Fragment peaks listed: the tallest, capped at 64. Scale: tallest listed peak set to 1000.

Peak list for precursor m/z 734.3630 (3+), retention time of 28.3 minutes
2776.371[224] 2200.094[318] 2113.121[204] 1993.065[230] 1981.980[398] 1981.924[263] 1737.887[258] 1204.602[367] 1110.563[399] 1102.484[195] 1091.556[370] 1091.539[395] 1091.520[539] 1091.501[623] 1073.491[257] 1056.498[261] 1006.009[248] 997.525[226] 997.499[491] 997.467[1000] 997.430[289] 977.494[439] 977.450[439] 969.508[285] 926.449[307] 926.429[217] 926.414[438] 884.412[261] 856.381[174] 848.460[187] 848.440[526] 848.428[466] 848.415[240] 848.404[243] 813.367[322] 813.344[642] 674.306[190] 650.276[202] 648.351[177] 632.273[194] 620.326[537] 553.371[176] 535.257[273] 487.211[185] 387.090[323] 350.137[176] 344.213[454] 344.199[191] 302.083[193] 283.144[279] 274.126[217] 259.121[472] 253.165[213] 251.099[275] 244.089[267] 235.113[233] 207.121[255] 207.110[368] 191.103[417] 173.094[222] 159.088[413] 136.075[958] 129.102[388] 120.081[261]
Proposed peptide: AYDGKDYIALNEDLRSWTA (0.80); AYDGKDYLALNEDLRSWTA (0.20)
Measured neutral mass: 2200.067 Da
Explained peaks, assuming the first:
2776.371[224](unassigned) 2200.094[318](unassigned) 2113.121[204](unassigned) 1993.065[230](unassigned) 1981.980[398](unassigned) 1981.924[263](unassigned) 1737.887[258](b15) 1204.602[367](y10) 1110.563[399](b10) 1102.484[195](unassigned) 1091.556[370](unassigned) 1091.539[395](unassigned) 1091.520[539](y9) 1091.501[623](unassigned) 1073.491[257](y9-H2O) 1056.498[261](b18 2+) 1006.009[248](b17 2+) 997.525[226](unassigned) 997.499[491](unassigned) 997.467[1000](b9) 997.430[289](unassigned) 977.494[439](unassigned) 977.450[439](y8) 969.508[285](unassigned) 926.449[307](y16 2+) 926.429[217](b8) 926.414[438](unassigned) 884.412[261](unassigned) 856.381[174](unassigned) 848.460[187](unassigned) 848.440[526](unassigned) 848.428[466](y7) 848.415[240](unassigned) 848.404[243](unassigned) 813.367[322](unassigned) 813.344[642](b7) 674.306[190](unassigned) 650.276[202](b6) 648.351[177](unassigned) 632.273[194](b6-H2O) 620.326[537](y5) 553.371[176](unassigned) 535.257[273](b5) 487.211[185](unassigned) 387.090[323](unassigned) 350.137[176](b3) 344.213[454](unassigned) 344.199[191](unassigned) 302.083[193](unassigned) 283.144[279](unassigned) 274.126[217](unassigned) 259.121[472](b5-H2O 2+) 253.165[213](unassigned) 251.099[275](unassigned) 244.089[267](unassigned) 235.113[233](b2) 207.121[255](unassigned) 207.110[368](a2) 191.103[417](y2) 173.094[222](y2-H2O) 159.088[413](unassigned) 136.075[958](Y immonium) 129.102[388](unassigned) 120.081[261](unassigned)

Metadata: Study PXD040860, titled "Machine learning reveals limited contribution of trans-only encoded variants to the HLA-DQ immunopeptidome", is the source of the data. The analysed material came from Homo sapiens. Sample conditions: run type: fraction series; strain: IHW09060; material: HLA-homozygous B lymphoblastoid cells; medium: RPMI with 15% fetal bovine serum and sodium pyruvate; extract: HLA-DQ-bound peptides (SPVL3 antibody affinity eluate); fraction: RP-HPLC fraction 24. The experiment did not involve protease digestion of the sample. The instrument was TripleTOF 5600.